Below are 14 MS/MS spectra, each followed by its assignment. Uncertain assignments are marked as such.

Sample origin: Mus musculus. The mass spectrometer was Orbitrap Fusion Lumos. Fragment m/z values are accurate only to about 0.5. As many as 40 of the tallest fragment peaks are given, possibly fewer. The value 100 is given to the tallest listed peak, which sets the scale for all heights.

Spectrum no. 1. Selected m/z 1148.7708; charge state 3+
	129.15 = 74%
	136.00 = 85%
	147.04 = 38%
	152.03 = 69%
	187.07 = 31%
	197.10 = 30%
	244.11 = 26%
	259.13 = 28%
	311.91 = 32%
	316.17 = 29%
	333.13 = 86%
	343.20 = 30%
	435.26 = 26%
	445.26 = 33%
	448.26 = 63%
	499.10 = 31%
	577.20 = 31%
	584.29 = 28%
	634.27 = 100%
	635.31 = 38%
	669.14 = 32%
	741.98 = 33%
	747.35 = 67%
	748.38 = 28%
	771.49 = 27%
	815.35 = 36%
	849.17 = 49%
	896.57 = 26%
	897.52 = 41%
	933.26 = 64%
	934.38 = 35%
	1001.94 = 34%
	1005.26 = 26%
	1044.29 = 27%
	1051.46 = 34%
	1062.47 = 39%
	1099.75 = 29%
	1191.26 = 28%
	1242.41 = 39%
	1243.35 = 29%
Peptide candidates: unassigned

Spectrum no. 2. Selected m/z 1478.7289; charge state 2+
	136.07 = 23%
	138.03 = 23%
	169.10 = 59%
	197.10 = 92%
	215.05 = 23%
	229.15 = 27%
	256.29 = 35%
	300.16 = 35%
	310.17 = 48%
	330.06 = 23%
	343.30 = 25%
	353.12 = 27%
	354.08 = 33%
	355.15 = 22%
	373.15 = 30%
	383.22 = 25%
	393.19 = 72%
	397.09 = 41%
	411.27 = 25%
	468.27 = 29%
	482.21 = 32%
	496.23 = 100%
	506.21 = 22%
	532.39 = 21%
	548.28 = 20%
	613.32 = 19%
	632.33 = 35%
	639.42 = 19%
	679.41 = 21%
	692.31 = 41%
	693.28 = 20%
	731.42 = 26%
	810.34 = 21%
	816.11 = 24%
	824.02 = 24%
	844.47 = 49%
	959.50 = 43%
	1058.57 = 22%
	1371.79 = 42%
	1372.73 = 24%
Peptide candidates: no peptide assigned

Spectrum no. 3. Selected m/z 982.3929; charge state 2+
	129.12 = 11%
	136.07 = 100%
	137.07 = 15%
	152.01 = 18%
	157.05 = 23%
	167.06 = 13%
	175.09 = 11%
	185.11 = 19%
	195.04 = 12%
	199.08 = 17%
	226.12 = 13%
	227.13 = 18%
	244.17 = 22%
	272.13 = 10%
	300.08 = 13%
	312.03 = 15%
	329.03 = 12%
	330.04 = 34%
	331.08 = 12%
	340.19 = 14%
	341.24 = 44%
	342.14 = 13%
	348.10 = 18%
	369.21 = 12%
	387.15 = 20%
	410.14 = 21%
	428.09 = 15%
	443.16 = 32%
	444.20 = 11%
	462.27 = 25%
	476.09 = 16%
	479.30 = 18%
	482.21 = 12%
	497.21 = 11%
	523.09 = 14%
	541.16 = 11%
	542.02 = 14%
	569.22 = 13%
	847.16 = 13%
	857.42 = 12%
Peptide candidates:
1. SPSDLS(ph)PES(ph)PVLSS(ph)PPK: 60%
2. SPSDLS(ph)PES(ph)PVLS(ph)SPPK: 35%
Interpreted peaks (top candidate): {"y3": 341.24, "b2": 185.11, "b3": 272.13, "b4": 387.15, "y1-H2O": 129.12, "y2-H2O": 226.12, "y2-NH3": 227.13, "y4-H3PO4": 410.14, "y5-H3PO4": 497.21, "b2-H2O": 167.06, "b4-H2O": 369.21, "b5-H2O": 482.21, "b6-H3PO4": 569.22, "a2": 157.05, "y2 or a3": 244.17}

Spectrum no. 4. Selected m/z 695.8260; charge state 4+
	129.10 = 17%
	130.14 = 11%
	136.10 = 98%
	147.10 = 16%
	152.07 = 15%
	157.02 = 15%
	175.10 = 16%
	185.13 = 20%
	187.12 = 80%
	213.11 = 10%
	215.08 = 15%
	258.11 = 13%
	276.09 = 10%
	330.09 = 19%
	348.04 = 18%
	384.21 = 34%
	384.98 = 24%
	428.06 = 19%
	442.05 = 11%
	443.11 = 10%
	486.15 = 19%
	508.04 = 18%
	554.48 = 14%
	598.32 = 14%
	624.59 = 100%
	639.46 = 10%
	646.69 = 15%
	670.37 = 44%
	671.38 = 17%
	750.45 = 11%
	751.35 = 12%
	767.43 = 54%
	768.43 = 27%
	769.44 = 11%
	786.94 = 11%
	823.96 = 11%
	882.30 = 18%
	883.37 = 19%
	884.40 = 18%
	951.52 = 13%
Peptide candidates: unknown

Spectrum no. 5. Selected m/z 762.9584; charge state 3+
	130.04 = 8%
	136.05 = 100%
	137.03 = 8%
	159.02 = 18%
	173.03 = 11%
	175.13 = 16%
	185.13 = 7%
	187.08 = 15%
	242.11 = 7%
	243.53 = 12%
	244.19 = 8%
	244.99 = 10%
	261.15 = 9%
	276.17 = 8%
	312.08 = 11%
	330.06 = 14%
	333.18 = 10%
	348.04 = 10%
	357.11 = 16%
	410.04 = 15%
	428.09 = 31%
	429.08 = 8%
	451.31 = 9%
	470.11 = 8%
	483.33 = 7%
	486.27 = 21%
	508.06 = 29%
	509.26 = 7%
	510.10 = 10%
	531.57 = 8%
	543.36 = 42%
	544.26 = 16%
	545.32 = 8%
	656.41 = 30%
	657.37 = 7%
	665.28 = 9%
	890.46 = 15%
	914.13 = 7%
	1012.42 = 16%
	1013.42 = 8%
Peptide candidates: unidentified

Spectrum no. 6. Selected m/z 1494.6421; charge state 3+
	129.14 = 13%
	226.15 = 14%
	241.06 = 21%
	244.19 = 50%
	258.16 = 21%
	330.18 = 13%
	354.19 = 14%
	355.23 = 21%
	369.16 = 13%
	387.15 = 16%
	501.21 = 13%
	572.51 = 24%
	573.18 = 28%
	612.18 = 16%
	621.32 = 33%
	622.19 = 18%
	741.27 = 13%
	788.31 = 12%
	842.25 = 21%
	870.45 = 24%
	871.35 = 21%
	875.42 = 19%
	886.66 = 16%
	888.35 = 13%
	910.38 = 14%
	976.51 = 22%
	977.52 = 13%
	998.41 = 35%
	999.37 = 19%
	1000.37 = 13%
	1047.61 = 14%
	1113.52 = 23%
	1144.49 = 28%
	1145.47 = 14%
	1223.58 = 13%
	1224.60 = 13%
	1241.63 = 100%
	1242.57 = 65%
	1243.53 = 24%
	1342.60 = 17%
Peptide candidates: no confident match

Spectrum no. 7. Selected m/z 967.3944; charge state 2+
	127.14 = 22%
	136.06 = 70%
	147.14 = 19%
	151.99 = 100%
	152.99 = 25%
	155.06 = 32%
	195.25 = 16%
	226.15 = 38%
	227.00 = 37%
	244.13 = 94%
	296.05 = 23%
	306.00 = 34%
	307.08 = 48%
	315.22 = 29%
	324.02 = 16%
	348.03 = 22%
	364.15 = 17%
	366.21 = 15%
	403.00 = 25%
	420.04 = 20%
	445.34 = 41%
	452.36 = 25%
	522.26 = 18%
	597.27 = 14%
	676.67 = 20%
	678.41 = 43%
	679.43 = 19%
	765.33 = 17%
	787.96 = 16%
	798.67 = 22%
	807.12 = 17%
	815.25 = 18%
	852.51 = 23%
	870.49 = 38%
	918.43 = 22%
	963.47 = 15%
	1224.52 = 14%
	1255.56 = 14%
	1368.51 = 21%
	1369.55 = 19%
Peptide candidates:
1. GPSPEGSSSS(ph)ESSPEHAPK: 30%
2. GPS(ph)PEGSSSSESSPEHAPK: 25%
3. GPSPEGSSS(ph)SESSPEHAPK: 15%
4. GPSPEGSS(ph)SSESSPEHAPK: 10%
5. another sequence or form: 20%
Interpreted peaks (top candidate): {"y1": 147.14, "y2": 244.13, "y3": 315.22, "y4": 452.36, "y6": 678.41, "y7": 765.33, "y8": 852.51, "y15^2+": 798.67, "b2": 155.06, "y2-H2O": 226.15, "y9-H2O": 963.47, "y12-H3PO4": 1224.52, "y14-H3PO4": 1368.51, "b14-H3PO4": 1255.56, "a2": 127.14, "prec-H3PO4^2+": 918.43, "y6 isotope": 679.43, "y14-H3PO4 isotope": 1369.55}

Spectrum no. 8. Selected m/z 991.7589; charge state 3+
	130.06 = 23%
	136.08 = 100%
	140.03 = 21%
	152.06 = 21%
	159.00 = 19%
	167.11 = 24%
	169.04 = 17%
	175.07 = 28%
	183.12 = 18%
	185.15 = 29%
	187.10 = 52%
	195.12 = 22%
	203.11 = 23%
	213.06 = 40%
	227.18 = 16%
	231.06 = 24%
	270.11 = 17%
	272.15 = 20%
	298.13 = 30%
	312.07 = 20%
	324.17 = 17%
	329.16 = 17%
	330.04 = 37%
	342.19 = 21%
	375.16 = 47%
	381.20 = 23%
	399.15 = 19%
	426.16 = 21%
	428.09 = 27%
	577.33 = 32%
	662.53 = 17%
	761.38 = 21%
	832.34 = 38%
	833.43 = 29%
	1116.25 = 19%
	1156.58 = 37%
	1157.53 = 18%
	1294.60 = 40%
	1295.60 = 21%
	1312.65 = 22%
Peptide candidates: no peptide assigned

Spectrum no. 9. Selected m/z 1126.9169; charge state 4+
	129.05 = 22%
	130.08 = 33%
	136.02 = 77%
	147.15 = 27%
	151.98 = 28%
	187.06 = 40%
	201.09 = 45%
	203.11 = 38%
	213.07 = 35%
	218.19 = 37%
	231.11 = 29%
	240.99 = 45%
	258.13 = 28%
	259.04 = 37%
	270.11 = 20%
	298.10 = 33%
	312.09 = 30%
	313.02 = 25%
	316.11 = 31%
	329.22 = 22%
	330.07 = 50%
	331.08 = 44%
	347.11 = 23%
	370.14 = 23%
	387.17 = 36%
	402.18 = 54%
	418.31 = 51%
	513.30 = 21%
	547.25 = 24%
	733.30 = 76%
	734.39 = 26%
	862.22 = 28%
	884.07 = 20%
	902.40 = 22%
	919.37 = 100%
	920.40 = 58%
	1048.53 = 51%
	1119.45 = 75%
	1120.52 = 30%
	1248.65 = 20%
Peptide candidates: no confident match

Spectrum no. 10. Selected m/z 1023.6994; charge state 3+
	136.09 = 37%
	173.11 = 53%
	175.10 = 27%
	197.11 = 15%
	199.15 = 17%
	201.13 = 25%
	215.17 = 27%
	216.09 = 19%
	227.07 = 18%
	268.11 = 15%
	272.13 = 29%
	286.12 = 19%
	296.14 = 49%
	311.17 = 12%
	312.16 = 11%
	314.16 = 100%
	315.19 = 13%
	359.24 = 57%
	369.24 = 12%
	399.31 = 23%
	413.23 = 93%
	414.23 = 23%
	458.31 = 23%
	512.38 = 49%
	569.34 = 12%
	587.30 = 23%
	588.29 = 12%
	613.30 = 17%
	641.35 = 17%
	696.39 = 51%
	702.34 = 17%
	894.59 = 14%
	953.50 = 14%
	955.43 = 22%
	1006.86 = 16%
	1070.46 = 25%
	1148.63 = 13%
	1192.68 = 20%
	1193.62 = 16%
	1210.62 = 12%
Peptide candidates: no confident match

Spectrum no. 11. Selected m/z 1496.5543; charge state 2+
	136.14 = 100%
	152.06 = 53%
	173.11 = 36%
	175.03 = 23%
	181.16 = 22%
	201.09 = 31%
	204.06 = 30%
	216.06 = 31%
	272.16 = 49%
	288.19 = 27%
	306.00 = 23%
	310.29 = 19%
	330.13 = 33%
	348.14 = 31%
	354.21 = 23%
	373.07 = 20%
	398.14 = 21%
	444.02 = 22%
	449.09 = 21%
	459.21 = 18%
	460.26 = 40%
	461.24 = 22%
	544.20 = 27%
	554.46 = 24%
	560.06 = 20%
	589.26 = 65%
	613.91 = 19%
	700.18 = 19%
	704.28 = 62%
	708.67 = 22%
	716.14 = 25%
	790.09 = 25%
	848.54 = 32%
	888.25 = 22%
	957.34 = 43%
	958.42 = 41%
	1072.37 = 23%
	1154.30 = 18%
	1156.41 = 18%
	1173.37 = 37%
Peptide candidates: unknown

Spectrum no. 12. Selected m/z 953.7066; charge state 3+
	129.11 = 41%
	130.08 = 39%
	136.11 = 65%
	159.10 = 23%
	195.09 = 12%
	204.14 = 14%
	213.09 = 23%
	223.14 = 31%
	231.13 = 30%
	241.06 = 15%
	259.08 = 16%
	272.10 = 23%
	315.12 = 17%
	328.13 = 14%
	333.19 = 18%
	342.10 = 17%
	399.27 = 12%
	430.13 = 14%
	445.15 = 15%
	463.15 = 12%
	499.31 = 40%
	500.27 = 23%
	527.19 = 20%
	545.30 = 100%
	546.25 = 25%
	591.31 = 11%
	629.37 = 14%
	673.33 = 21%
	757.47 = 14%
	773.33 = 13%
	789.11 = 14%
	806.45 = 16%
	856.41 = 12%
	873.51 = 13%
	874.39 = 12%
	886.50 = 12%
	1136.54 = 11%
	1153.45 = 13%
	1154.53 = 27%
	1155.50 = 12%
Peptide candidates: none found

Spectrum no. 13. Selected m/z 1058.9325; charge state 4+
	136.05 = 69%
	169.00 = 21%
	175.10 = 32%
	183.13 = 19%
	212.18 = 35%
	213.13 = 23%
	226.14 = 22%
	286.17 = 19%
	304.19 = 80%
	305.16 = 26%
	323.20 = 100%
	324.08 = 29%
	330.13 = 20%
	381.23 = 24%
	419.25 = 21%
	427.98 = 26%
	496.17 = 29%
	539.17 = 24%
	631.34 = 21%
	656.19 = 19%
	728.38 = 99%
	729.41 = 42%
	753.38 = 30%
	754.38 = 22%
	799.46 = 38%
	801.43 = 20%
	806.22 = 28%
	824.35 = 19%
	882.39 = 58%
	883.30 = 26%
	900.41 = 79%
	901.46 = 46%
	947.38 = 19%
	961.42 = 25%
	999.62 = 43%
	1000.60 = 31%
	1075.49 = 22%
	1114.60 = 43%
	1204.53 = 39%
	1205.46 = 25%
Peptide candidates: unknown

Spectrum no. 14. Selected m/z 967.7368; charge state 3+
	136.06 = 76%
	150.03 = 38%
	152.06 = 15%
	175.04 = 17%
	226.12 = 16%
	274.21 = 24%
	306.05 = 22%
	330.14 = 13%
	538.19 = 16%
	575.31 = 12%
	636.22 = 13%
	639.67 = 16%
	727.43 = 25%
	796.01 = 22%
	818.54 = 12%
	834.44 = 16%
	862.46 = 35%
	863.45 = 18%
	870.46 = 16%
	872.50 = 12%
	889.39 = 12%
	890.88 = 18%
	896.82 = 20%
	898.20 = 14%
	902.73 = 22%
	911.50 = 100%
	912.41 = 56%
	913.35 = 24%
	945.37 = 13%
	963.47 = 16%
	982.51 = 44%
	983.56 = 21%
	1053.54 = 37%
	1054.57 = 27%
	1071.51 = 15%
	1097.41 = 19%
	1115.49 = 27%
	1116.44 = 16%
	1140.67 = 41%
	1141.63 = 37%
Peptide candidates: unknown